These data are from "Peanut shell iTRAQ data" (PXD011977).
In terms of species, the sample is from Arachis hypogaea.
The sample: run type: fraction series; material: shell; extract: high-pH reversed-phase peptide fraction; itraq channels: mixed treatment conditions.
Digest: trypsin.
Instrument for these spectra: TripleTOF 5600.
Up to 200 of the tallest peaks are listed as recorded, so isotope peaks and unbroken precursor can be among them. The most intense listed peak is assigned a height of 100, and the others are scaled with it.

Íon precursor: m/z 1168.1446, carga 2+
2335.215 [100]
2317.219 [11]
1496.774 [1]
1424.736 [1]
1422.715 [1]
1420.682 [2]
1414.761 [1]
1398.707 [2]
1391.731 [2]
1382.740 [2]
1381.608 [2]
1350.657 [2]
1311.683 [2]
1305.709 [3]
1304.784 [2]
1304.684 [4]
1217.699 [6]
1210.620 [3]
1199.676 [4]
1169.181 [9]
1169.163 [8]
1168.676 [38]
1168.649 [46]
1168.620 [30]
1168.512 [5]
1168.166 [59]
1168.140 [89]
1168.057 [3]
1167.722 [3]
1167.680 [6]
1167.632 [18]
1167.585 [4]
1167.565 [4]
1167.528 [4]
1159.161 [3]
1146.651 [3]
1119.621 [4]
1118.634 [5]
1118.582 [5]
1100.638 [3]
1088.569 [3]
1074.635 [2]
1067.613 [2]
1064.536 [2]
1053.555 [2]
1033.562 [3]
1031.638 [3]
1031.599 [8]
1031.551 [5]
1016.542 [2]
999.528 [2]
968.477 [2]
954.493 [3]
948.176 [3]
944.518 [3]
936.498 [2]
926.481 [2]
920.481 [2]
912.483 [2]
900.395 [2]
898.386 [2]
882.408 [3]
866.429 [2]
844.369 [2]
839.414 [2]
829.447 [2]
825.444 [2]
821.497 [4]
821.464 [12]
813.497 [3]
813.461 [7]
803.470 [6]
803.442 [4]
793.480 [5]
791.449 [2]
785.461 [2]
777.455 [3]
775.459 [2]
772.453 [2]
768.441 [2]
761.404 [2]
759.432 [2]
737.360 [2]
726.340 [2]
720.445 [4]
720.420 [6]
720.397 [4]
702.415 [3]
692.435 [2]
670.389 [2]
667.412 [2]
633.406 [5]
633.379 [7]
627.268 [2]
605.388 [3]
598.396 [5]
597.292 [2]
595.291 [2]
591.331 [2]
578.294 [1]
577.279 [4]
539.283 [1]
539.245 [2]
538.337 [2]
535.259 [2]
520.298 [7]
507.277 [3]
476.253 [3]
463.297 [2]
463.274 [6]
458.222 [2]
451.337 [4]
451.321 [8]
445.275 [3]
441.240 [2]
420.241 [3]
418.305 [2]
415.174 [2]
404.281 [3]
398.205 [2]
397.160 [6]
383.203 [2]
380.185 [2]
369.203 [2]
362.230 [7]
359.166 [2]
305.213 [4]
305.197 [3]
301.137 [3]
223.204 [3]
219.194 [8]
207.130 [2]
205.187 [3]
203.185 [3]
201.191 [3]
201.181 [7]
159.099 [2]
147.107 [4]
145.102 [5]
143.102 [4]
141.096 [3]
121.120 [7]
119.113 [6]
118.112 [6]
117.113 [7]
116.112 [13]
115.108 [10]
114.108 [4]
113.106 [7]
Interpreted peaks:
m/z 1168.140: precursor^2
m/z 116.112: reporter
m/z 821.464: b6
m/z 115.108: reporter
m/z 451.321: y1
m/z 1031.599: b8
m/z 813.461: y4
m/z 113.106: reporter
m/z 362.230: b1
m/z 633.379: b4
m/z 117.113: reporter
m/z 121.120: reporter
m/z 520.298: b3
m/z 118.112: reporter
m/z 803.470: b6-H2O
m/z 1217.699: b10
m/z 463.274: b2
m/z 119.113: reporter
m/z 720.420: b5
m/z 1118.634: b9
m/z 1118.582: y7
m/z 1031.551: y6
m/z 598.396: y2
m/z 114.108: reporter
m/z 305.213: intact tag
m/z 1304.684: y9
m/z 1199.676: b10-H2O
m/z 702.415: b5-H2O
m/z 605.388: a4
m/z 1100.638: b9-H2O
m/z 944.518: y5
m/z 445.275: b2-H2O
Possible sequences:
* (itraq8)-GTGLSTPLSVSSMSQFK(itraq8) (99%)
Monoisotopic mass: 2334.2715 Da | Mass error: +1.4 ppm | Explained intensity: 31% | Cleavages seen: 14 of 16 | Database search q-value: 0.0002 | Protein: AB hydrolase-1 domain-containing protein (Ahy_B04g072242, A0A444ZMU5) | Residues: 4-20 | Organism: Arachis hypogaea | Precursor neutral mass: 2334.275 Da